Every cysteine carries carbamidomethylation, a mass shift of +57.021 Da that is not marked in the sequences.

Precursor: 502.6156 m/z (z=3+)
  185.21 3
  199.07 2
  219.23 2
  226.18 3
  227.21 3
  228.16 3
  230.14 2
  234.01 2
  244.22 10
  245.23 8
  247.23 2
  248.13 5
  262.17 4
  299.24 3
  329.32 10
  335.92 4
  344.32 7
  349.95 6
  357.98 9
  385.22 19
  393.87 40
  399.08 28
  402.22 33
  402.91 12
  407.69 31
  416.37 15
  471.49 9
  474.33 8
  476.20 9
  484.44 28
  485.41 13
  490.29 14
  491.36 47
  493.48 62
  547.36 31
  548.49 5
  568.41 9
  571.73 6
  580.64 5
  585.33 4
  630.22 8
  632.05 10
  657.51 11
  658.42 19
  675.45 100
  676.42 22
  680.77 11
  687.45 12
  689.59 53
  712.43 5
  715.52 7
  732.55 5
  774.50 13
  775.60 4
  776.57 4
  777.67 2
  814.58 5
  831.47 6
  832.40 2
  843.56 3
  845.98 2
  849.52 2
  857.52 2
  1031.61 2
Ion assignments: 226.18 b2-H2O | 230.14 y2-H2O | 244.22 b2 | 248.13 y2 | 329.32 y3-H2O or y6-H2O(2+) | 357.98 b6-H2O(2+) | 416.37 b7(2+) | 471.49 b4 or b8-H2O(2+) | 476.20 y4 | 547.36 y5 | 548.49 y5 iso1 | 580.64 b10(2+) | 585.33 b5 | 630.22 b11(2+) | 632.05 y11(2+) | 658.42 y6-NH3 | 675.45 y6 | 676.42 y6 iso1 | 680.77 b12(2+) or y12-H2O(2+) | 689.59 y12(2+) | 715.52 b6-NH3 | 732.55 b6 | 774.50 y7 | 775.60 y7 iso1 | 814.58 b7-NH3 | 831.47 b7 | 832.40 b7 iso1
Matches:
#1 KDKVNFVQAEVTK [99%]
Mods: none; Chemical formula: C67H112N18O21; Intensity explained: 47%; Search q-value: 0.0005; Source protein: Type II NADH:quinone oxidoreductase (SAV0941, Q99VE0); Position in protein: 73-85

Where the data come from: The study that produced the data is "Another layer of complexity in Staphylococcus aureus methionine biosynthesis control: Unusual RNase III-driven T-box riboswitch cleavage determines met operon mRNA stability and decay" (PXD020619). Taxon: Staphylococcus aureus subsp. aureus str. Newman. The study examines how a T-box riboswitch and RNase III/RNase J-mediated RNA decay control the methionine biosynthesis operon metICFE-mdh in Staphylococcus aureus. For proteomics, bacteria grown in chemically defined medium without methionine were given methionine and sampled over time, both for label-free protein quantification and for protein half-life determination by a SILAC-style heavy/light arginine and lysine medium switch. Experimental condition: strain: Newman; material: cells; medium: chemically defined medium without methionine; treatment: methionine addition after methionine deprivation; dose: 10 mM methionine. Cleavage enzyme: trypsin. MS2 resolution: low (0.5 m/z tolerance).